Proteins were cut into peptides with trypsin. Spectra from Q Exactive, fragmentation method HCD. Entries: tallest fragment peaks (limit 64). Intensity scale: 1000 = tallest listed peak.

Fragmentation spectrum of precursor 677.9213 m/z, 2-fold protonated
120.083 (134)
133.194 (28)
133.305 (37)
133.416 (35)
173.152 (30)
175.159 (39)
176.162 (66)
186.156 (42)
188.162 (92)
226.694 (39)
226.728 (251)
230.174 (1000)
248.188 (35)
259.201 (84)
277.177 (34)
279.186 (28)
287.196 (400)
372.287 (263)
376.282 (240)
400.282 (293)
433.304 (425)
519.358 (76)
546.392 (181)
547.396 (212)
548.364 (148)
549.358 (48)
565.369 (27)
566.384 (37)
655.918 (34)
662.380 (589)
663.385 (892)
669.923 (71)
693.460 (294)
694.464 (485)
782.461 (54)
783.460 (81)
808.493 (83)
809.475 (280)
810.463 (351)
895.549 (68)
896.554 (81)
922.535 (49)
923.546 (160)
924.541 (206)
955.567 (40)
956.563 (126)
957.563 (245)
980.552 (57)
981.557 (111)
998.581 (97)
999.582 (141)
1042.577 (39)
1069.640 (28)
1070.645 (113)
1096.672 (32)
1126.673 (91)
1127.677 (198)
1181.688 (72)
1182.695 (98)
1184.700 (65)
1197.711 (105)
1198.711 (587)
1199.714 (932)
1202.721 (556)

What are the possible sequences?
[TMT6plex]-GLFDFLGK[TMT6plex]
Conf.: secure

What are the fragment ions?
Imm-F	120.083
cleaved tag	230.174
a1	259.201
b1	287.196
a2	372.287
y1	376.282
b2	400.282
y2	433.304
a3	519.358
y3	546.392
b4	662.380
y4	693.460
y5	808.493
b6	922.535
y6	955.567

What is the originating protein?
Dehydrin COR47 (COR47, P31168), residues 33 to 40 (shared; other genes: 2).